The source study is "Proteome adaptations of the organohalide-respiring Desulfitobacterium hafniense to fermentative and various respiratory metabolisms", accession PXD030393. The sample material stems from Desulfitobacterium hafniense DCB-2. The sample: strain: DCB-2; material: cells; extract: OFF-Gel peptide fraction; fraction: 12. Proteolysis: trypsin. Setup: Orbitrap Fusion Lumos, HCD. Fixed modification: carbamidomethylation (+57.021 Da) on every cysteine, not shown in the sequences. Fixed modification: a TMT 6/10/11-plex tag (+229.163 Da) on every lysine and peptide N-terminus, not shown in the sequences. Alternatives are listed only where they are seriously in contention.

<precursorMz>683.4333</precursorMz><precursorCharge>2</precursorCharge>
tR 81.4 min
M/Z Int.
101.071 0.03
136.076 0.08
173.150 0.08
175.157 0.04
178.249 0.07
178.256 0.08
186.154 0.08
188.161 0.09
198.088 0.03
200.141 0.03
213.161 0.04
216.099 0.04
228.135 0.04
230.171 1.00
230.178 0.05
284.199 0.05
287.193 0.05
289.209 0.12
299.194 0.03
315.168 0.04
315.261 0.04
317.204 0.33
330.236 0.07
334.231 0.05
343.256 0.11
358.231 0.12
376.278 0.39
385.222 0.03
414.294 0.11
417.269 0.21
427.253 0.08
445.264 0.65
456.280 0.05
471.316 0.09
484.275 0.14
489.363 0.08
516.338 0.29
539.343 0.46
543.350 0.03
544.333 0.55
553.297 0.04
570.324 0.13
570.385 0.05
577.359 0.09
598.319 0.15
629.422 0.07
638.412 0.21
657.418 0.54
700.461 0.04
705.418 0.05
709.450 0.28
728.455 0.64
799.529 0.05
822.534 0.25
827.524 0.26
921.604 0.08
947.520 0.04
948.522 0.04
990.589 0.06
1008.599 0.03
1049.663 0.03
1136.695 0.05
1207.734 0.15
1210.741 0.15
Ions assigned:
m/z 376.278: y1 +K
m/z 539.343: y2 +Y
m/z 638.412: y3 +V
m/z 709.450: y4 +A
m/z 822.534: y5 +L
m/z 921.604: y6 +V
m/z 1049.663: y7 +Q
m/z 317.204: b1 +S
m/z 445.264: b2 +Q
m/z 544.333: b3 +V
m/z 657.418: b4 +L
m/z 728.455: b5 +A
m/z 827.524: b6 +V
m/z 990.589: b7 +Y
m/z 427.253: b2-H2O
m/z 289.209: a1
m/z 417.269: a2
m/z 516.338: a3
m/z 629.422: a4
m/z 700.461: a5
m/z 799.529: a6
m/z 200.141: int(QV-CO)
m/z 213.161: int(VL)
m/z 228.135: int(QV)
m/z 284.199: int(VLA)
m/z 101.071: Q immonium
m/z 136.076: Y immonium
m/z 230.171: tag ion
Top hit: SQVLAVYK
Reliability: 0.99
Modified residues: only the fixed ones | Mass error: +6.4 ppm | Bonds covered: 7 of 7 | Protein: Pyruvate:ferredoxin oxidoreductase (Dhaf_0054, B8FY18) | Position in protein: 371-378 | Observed mass: 1364.852 Da | Termini: one end was not made by the enzyme | Residues the ladder does not order: none